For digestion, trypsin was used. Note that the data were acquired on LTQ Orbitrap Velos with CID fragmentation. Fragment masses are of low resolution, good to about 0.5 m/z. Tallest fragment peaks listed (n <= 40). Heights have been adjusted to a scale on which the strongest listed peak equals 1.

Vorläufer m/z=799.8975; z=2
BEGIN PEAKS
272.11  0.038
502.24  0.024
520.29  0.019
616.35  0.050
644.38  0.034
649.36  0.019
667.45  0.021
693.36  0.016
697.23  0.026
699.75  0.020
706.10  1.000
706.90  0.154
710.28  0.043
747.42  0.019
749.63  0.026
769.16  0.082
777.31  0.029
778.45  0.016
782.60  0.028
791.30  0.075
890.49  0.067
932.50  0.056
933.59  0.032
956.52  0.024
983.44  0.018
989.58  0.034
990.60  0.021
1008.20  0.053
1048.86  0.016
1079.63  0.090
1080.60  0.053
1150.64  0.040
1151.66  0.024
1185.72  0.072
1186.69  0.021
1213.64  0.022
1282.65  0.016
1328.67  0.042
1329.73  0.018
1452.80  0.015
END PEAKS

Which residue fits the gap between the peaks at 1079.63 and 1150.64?
The observed gap, 71.01, agrees with the residue mass of alanine (A), 71.04.

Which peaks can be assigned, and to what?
{"y6": 616.35, "y9 +QGM": 932.50, "y10 +F": 1079.63, "y11 +A": 1150.64, "y13²⁺ +PY": 706.10, "y14²⁺ +S": 749.63, "b5": 520.29, "b6 +F": 667.45, "b9 +QGM": 983.44, "b12 +GLE": 1282.65, "b14 +GL": 1452.80, "b5-H2O": 502.24, "b6-H2O": 649.36, "b7-H2O": 777.31, "y9 iso1": 933.59, "y10 iso1": 1080.60, "y11 iso1": 1151.66}

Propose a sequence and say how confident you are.
#1 TSPYAFQGMGLEGLK	99%